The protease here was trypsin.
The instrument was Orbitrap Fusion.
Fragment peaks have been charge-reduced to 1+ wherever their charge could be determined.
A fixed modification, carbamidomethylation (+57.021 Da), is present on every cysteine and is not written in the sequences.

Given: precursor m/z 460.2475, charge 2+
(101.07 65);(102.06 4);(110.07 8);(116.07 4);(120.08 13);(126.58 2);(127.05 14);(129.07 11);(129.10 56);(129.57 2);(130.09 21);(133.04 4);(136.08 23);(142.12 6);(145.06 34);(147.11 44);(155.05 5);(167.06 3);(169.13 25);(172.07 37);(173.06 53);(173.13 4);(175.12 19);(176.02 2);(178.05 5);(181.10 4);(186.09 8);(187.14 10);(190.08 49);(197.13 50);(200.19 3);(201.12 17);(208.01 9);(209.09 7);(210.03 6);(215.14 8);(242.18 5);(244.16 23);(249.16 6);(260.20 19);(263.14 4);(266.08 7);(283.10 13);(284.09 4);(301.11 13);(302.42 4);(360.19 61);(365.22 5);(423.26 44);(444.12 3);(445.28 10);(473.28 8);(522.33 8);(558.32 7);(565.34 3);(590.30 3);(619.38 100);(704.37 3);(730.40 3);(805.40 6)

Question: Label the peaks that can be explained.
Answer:
ion	m/z
y1	147.11
y2	260.20
y3	423.26
y4	522.33
y5	619.38
b2	173.06
b3	301.11
y1-H2O	129.10
y1-NH3	130.09
y2-H2O	242.18
b2-H2O	155.05
b3-H2O	283.10
b3-NH3	284.09
a2	145.06
internal PVY	360.19
internal PVYL	473.28
Imm-Q	101.07
Imm-Y	136.08

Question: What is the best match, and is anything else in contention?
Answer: DGQPVYLK [99%]

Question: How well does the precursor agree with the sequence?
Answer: The expected m/z is 460.2478, making the error -0.7 ppm.

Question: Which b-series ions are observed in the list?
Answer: b2 and b3.